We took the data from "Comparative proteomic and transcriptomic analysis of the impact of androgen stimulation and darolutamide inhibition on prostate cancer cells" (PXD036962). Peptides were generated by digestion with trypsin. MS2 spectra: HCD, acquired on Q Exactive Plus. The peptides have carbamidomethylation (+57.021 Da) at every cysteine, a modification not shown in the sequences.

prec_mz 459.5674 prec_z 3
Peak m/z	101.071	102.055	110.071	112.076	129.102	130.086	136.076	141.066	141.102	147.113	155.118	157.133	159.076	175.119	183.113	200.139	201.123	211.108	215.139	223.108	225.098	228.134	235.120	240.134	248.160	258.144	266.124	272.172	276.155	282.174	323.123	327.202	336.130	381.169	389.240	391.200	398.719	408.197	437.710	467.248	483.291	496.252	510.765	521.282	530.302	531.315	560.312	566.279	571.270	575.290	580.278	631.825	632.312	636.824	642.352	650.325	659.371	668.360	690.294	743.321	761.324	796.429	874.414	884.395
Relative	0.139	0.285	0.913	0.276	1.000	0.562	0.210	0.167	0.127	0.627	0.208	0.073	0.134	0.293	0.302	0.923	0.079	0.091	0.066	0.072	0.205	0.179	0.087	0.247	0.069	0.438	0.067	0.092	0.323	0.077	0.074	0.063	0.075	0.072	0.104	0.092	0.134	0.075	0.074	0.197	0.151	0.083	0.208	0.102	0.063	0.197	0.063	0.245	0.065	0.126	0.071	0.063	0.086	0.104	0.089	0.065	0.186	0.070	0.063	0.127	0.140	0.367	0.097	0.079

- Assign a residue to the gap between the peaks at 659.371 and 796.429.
  Measured gap 137.058 versus residue mass 137.059: a match to histidine (H).

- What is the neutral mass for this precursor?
  The neutral mass is 1375.680 Da, from (m/z − 1.00728) × 3.

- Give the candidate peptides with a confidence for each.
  {"NLESHHQAAIEK": 0.99}

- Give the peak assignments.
  y1 147.113, y2 276.155, y3 389.240, y5 531.315, y6 659.371, y7 796.429, y7^2 398.719, y8^2 467.248, y9^2 510.765, y10^2 575.290, y11^2 631.825, b2 228.134, y1-18 129.102, y1-17 130.086, y2-18 258.144, y10-18^2 566.279, b2-17 211.108, a2 200.139, internal SH 225.098, internal HQ 266.124, internal HQAA 408.197, Imm-Q 101.071, Imm-E 102.055, Imm-H 110.071

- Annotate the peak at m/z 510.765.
  Assignment for m/z 510.765: y9^2, i.e. the last 9 residues (SHHQAAIEK), charge 2+.

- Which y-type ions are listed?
  y1, y2, y3, y5, y6, y7, y8, y9, y10 and y11.

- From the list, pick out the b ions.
  b2.

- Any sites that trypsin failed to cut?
  Count: 0.